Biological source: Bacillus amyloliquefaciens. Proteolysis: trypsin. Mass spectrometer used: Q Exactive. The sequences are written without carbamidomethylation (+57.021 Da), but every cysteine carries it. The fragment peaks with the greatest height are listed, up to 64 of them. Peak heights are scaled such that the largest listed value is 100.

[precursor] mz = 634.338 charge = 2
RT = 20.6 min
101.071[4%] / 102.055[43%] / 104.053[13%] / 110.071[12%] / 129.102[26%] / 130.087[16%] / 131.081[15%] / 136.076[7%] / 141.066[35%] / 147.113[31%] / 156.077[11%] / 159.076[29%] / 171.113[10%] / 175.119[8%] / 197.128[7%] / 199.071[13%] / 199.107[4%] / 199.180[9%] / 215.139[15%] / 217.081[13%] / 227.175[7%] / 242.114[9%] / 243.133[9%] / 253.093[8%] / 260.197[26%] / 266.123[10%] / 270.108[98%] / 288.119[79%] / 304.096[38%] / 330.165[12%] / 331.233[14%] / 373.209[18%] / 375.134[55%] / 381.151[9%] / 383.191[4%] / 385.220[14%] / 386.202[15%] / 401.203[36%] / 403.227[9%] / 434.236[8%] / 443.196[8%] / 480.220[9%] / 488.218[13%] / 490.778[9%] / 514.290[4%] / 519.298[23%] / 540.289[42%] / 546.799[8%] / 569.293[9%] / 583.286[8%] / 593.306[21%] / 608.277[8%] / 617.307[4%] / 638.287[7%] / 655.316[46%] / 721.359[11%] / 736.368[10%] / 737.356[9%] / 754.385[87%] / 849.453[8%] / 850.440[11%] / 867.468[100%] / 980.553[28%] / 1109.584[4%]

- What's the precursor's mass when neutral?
  That works out to 1266.661 Da: (m/z − 1.00728) × 2.

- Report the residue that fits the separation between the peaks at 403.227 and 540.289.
  Taking the difference yields 137.062, in agreement with histidine (H), residue mass 137.059.

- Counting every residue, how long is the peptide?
  Number of residues: 11.

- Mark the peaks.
  y1 at 147.113 | y3 at 403.227 | y4 at 540.289 | y5 at 655.316 | y6 at 754.385 | y7 at 867.468 | y7^2 at 434.236 | y8 at 980.553 | y8^2 at 490.778 | y9 at 1109.584 | b2 at 159.076 | b3 at 288.119 | b4 at 401.203 | b5 at 514.290 | y1-H2O at 129.102 | y1-NH3 at 130.087 | y3-H2O at 385.220 | y3-NH3 at 386.202 | y5-NH3 at 638.287 | y6-H2O at 736.368 | y6-NH3 at 737.356 | y7-H2O at 849.453 | y7-NH3 at 850.440 | b2-H2O at 141.066 | b3-H2O at 270.108 | b4-H2O at 383.191 | a2 at 131.081 | a4 at 373.209 | int SE-H2O at 199.071 | int II-CO at 199.180 | int EI-CO at 215.139 | int SE at 217.081 | int II at 227.175 | int EI at 243.133 | int DH at 253.093 | int HQ at 266.123 | int SEI at 330.165 | int DHQ at 381.151 | int VDHQ at 480.220 | imm(Q) at 101.071 | imm(E) at 102.055 | imm(H) at 110.071

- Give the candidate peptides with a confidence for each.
  ASEIIVDHQQK 99%

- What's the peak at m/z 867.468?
  At m/z 867.468 the ion is y7, which denotes the last 7 residues (IVDHQQK), charge 1+.

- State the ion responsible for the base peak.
  The peak at m/z 867.468 is assigned to y7, which represents the last 7 residues (IVDHQQK), charge 1+.